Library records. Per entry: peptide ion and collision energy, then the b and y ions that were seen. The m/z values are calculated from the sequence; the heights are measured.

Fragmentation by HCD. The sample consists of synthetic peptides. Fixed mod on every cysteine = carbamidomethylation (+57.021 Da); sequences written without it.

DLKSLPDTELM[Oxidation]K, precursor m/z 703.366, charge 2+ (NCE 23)
m/z 147.1128 (I 6.0) = y1
m/z 229.1183 (I 4.0) = b2
m/z 294.1482 (I 8.0) = y2
m/z 357.2133 (I 14.0) = b3
m/z 407.2323 (I 6.0) = y3
m/z 444.2453 (I 19.0) = b4
m/z 536.2748 (I 2.0) = y4
m/z 556.7953 (I 2.0) = b10^2
m/z 557.3293 (I 51.0) = b5
m/z 589.3103 (I 70.0) = y10^2
m/z 630.3130 (I 2.0) = b11^2
m/z 637.3225 (I 16.0) = y5
m/z 645.8523 (I 63.0) = y11^2
m/z 654.3821 (I 1.0) = b6
m/z 752.3495 (I 3.0) = y6
m/z 769.4091 (I 9.0) = b7
m/z 849.4022 (I 100.0) = y7
m/z 962.4863 (I 17.0) = y8
m/z 999.4993 (I 2.0) = b9
m/z 1049.5183 (I 56.0) = y9
m/z 1112.5834 (I 3.0) = b10
m/z 1177.6133 (I 2.0) = y10
m/z 1259.6188 (I 3.0) = b11

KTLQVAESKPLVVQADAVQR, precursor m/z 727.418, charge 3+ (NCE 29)
m/z 175.1190 (I 11.5) = y1
m/z 230.1499 (I 7.7) = b2
m/z 303.1775 (I 3.8) = y2
m/z 343.2340 (I 3.8) = b3
m/z 402.2459 (I 3.8) = y3
m/z 471.2926 (I 7.7) = b4
m/z 473.2831 (I 34.6) = y4
m/z 541.8138 (I 7.7) = b10^2
m/z 570.3610 (I 23.1) = b5
m/z 588.3100 (I 26.9) = y5
m/z 598.3433 (I 46.1) = y11^2
m/z 641.3981 (I 15.4) = b6
m/z 647.8901 (I 19.2) = b12^2
m/z 659.3471 (I 57.7) = y6
m/z 662.3908 (I 15.4) = y12^2
m/z 697.4243 (I 15.4) = b13^2
m/z 705.9068 (I 11.5) = y13^2
m/z 761.4536 (I 11.5) = b14^2
m/z 770.4407 (I 38.5) = b7
m/z 787.4057 (I 84.6) = y7
m/z 796.9722 (I 7.7) = b15^2
m/z 805.9467 (I 30.8) = y15^2
m/z 854.4856 (I 7.7) = b16^2
m/z 855.4809 (I 34.6) = y16^2
m/z 857.4727 (I 23.1) = b8
m/z 886.4741 (I 100.0) = y8
m/z 919.5101 (I 15.4) = y17^2
m/z 976.0522 (I 19.2) = y18^2
m/z 985.5677 (I 69.2) = b9
m/z 1026.5760 (I 26.9) = y19^2
m/z 1098.6266 (I 11.5) = y10
m/z 1195.7045 (I 57.7) = b11
m/z 1294.7729 (I 3.8) = b12
m/z 1410.8064 (I 3.8) = y13

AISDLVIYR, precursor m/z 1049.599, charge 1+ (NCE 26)
m/z 175.1190 (I 18.0) = y1
m/z 338.1823 (I 5.0) = y2
m/z 387.1874 (I 5.0) = b4
m/z 451.2664 (I 3.0) = y3
m/z 500.2715 (I 11.0) = b5
m/z 550.3348 (I 3.0) = y4
m/z 599.3399 (I 26.0) = b6
m/z 663.4188 (I 100.0) = y5
m/z 712.4240 (I 11.0) = b7
m/z 778.4457 (I 3.0) = y6
m/z 875.4873 (I 3.0) = b8

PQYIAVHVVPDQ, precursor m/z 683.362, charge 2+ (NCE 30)
m/z 147.0764 (I 31.0) = y1
m/z 226.1186 (I 45.0) = b2
m/z 262.1034 (I 13.0) = y2
m/z 359.1561 (I 100.0) = y3
m/z 389.1819 (I 19.0) = b3
m/z 405.2189 (I 33.0) = b7^2
m/z 454.7531 (I 23.0) = b8^2
m/z 458.2245 (I 12.0) = y4
m/z 502.2660 (I 7.0) = b4
m/z 504.2873 (I 10.0) = b9^2
m/z 573.3031 (I 13.0) = b5
m/z 610.3271 (I 4.0) = b11^2
m/z 672.3715 (I 16.0) = b6
m/z 694.3519 (I 6.0) = y6
m/z 793.4203 (I 3.0) = y7
m/z 809.4304 (I 20.0) = b7
m/z 864.4574 (I 4.0) = y8
m/z 908.4988 (I 31.0) = b8
m/z 977.5414 (I 4.0) = y9
m/z 1007.5673 (I 48.0) = b9
m/z 1140.6047 (I 11.0) = y10
m/z 1268.6633 (I 2.0) = y11

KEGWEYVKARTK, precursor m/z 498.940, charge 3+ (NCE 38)
m/z 147.1128 (I 4.0) = y1
m/z 238.1530 (I 2.0) = y4^2
m/z 248.1605 (I 3.0) = y2
m/z 258.1448 (I 6.0) = b2
m/z 302.2005 (I 6.0) = y5^2
m/z 315.1663 (I 2.0) = b3
m/z 351.7347 (I 7.0) = y6^2
m/z 404.2616 (I 9.0) = y3
m/z 433.2664 (I 9.0) = y7^2
m/z 475.2987 (I 85.0) = y4
m/z 497.7876 (I 7.0) = y8^2
m/z 501.2456 (I 3.0) = b4
m/z 590.8273 (I 5.0) = y9^2
m/z 603.3937 (I 100.0) = y5
m/z 619.3380 (I 19.0) = y10^2
m/z 630.2882 (I 17.0) = b5
m/z 674.8541 (I 11.0) = b11^2
m/z 683.8593 (I 20.0) = y11^2
m/z 702.4621 (I 51.0) = y6
m/z 793.3515 (I 9.0) = b6
m/z 865.5254 (I 36.0) = y7
m/z 892.4199 (I 2.0) = b7
m/z 994.5680 (I 25.0) = y8

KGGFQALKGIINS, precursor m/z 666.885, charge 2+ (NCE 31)
m/z 106.0499 (I 20.0) = y1
m/z 186.1237 (I 10.0) = b2
m/z 220.0928 (I 56.7) = y2
m/z 316.1923 (I 100.0) = y6^2
m/z 333.1768 (I 26.7) = y3
m/z 390.2136 (I 13.3) = b4
m/z 444.2585 (I 33.3) = b9^2
m/z 500.8005 (I 60.0) = b10^2
m/z 503.2824 (I 6.7) = y5
m/z 518.2722 (I 16.7) = b5
m/z 557.3426 (I 46.7) = b11^2
m/z 589.3093 (I 30.0) = b6
m/z 614.3641 (I 46.7) = b12^2
m/z 702.3933 (I 73.3) = b7
m/z 815.4985 (I 16.7) = y8
m/z 830.4883 (I 40.0) = b8
m/z 887.5098 (I 16.7) = b9
m/z 943.5571 (I 10.0) = y9
m/z 1000.5938 (I 56.7) = b10
m/z 1113.6779 (I 26.7) = b11
m/z 1147.6470 (I 3.3) = y11
m/z 1204.6685 (I 16.7) = y12

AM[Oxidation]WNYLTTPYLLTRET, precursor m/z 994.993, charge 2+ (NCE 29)
m/z 219.0798 (I 32.0) = b2
m/z 405.1591 (I 5.0) = b3
m/z 405.2092 (I 7.0) = y3
m/z 506.2569 (I 19.0) = y4
m/z 519.2020 (I 9.0) = b4
m/z 619.3409 (I 18.0) = y5
m/z 682.2654 (I 21.0) = b5
m/z 732.4250 (I 7.0) = y6
m/z 795.3494 (I 7.0) = b6
m/z 895.4883 (I 4.0) = y7
m/z 992.5411 (I 100.0) = y8
m/z 1093.5887 (I 49.0) = y9
m/z 1194.6365 (I 84.0) = y10
m/z 1307.7206 (I 66.0) = y11
m/z 1470.7838 (I 23.0) = y12
m/z 1584.8268 (I 15.0) = y13
m/z 1770.9061 (I 7.0) = y14

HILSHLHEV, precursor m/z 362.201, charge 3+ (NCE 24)
m/z 118.0863 (I 26.0) = y1
m/z 247.1288 (I 2.0) = y2
m/z 251.1503 (I 53.0) = b2
m/z 294.6663 (I 17.0) = b5^2
m/z 317.6690 (I 11.0) = y5^2
m/z 351.2083 (I 6.0) = b6^2
m/z 361.1850 (I 5.0) = y6^2
m/z 364.2343 (I 9.0) = b3
m/z 384.1878 (I 13.0) = y3
m/z 417.7271 (I 13.0) = y7^2
m/z 419.7378 (I 100.0) = b7^2
m/z 451.2664 (I 18.0) = b4
m/z 474.2691 (I 16.0) = y8^2
m/z 484.2591 (I 68.0) = b8^2
m/z 497.2718 (I 23.0) = y4
m/z 588.3253 (I 22.0) = b5
m/z 634.3307 (I 5.0) = y5
m/z 701.4093 (I 51.0) = b6
m/z 721.3628 (I 11.0) = y6

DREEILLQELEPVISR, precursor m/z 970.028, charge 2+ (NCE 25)
m/z 175.1190 (I 7.0) = y1
m/z 262.1510 (I 3.0) = y2
m/z 272.1353 (I 4.0) = b2
m/z 401.1779 (I 2.0) = b3
m/z 530.2205 (I 7.0) = b4
m/z 571.3562 (I 30.0) = y5
m/z 643.3046 (I 2.0) = b5
m/z 700.3988 (I 2.0) = y6
m/z 756.3887 (I 2.0) = b6
m/z 813.4828 (I 8.0) = y7
m/z 869.4727 (I 4.0) = b7
m/z 882.9725 (I 1.0) = b15^2
m/z 912.5149 (I 100.0) = y15^2
m/z 942.5255 (I 6.0) = y8
m/z 997.5313 (I 2.0) = b8
m/z 1070.5841 (I 4.0) = y9
m/z 1126.5739 (I 8.0) = b9
m/z 1183.6681 (I 2.0) = y10
m/z 1239.6580 (I 3.0) = b10
m/z 1296.7522 (I 4.0) = y11
m/z 1368.7006 (I 21.0) = b11
m/z 1409.8362 (I 5.0) = y12
m/z 1538.8788 (I 2.0) = y13
m/z 1564.8217 (I 2.0) = b13
m/z 1667.9214 (I 2.0) = y14
m/z 1764.9379 (I 2.0) = b15

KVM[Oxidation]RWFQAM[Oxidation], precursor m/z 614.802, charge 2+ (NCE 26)
m/z 166.0532 (I 60.0) = y1
m/z 228.1707 (I 6.7) = b2
m/z 237.0903 (I 44.4) = y2
m/z 365.1489 (I 13.3) = y3
m/z 496.7604 (I 37.8) = b7^2
m/z 512.2173 (I 8.9) = y4
m/z 531.3072 (I 8.9) = b4
m/z 532.2789 (I 100.0) = b8^2
m/z 698.2966 (I 4.4) = y5
m/z 717.3865 (I 11.1) = b5
m/z 854.3978 (I 8.9) = y6
m/z 864.4549 (I 31.1) = b6
m/z 992.5135 (I 40.0) = b7
m/z 1001.4332 (I 35.5) = y7
m/z 1063.5505 (I 24.4) = b8
m/z 1100.5016 (I 28.9) = y8

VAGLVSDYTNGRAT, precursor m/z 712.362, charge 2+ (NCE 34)
m/z 171.1128 (I 41.0) = b2
m/z 228.1343 (I 100.0) = b3
m/z 341.2183 (I 43.0) = b4
m/z 347.2037 (I 2.0) = y3
m/z 404.2252 (I 86.0) = y4
m/z 440.2867 (I 4.0) = b5
m/z 619.3158 (I 1.0) = y6
m/z 782.3792 (I 3.0) = y7
m/z 897.4061 (I 2.0) = y8
m/z 984.4381 (I 6.0) = y9
m/z 1083.5065 (I 4.0) = y10

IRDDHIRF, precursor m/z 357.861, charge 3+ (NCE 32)
m/z 166.0863 (I 3.4) = y1
m/z 250.6268 (I 1.1) = b4^2
m/z 270.1924 (I 19.5) = b2
m/z 286.6688 (I 26.4) = y4^2
m/z 319.1562 (I 12.6) = b5^2
m/z 322.1874 (I 40.2) = y2
m/z 344.1823 (I 8.0) = y5^2
m/z 385.2194 (I 33.3) = b3
m/z 401.6957 (I 3.4) = y6^2
m/z 435.2714 (I 100.0) = y3
m/z 453.7488 (I 2.3) = b7^2
m/z 479.7463 (I 8.0) = y7^2
m/z 500.2463 (I 77.0) = b4
m/z 572.3303 (I 12.6) = y4
m/z 637.3052 (I 18.4) = b5
m/z 687.3573 (I 2.3) = y5
m/z 802.3842 (I 2.3) = y6